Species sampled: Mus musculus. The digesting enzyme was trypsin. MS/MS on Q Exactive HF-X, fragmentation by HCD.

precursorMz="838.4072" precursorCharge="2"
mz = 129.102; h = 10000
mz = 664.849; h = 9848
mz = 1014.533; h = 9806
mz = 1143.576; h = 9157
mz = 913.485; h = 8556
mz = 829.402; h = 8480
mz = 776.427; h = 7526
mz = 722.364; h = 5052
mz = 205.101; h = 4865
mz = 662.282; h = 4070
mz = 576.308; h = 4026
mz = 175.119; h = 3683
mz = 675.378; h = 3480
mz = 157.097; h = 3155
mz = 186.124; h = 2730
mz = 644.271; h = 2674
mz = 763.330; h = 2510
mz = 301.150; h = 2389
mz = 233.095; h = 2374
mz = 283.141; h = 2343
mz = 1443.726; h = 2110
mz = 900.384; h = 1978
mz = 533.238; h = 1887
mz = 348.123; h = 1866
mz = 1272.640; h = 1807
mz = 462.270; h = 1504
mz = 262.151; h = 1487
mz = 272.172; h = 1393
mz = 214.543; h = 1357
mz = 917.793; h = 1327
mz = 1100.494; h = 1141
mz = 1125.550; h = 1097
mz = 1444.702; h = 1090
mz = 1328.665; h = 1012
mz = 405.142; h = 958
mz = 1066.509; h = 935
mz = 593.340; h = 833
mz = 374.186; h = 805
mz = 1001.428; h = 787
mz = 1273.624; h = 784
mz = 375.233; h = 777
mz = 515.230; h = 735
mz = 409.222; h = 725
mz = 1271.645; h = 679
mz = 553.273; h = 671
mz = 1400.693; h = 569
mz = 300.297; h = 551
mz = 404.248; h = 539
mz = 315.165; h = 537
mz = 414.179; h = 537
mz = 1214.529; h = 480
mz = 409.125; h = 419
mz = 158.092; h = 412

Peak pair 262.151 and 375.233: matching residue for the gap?
Gap 113.082: leucine or isoleucine (L/I), residue mass 113.084.

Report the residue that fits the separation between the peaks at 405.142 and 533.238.
A difference of 128.096 is observed; it matches lysine (K), residue mass 128.095.

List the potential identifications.
1) TMDGKETHTVNSLSR, almost certain, 99%

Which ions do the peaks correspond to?
158.092 y1-NH3, 175.119 y1, 186.124 internal-GK, 205.101 a2, 233.095 b2, 262.151 y2, 301.150 internal-DGK, 315.165 internal-GKE, 348.123 b3, 375.233 y3, 405.142 b4, 462.270 y4, 515.230 b5-H2O, 533.238 b5, 576.308 y5, 644.271 b6-H2O, 662.282 b6, 664.849 y12^2+, 675.378 y6, 722.364 y13^2+, 763.330 b7, 776.427 y7, 829.402 precursor-H2O^2+, 900.384 b8, 913.485 y8, 1001.428 b9, 1014.533 y9, 1100.494 b10, 1125.550 y10-H2O, 1143.576 y10, 1214.529 b11, 1443.726 y13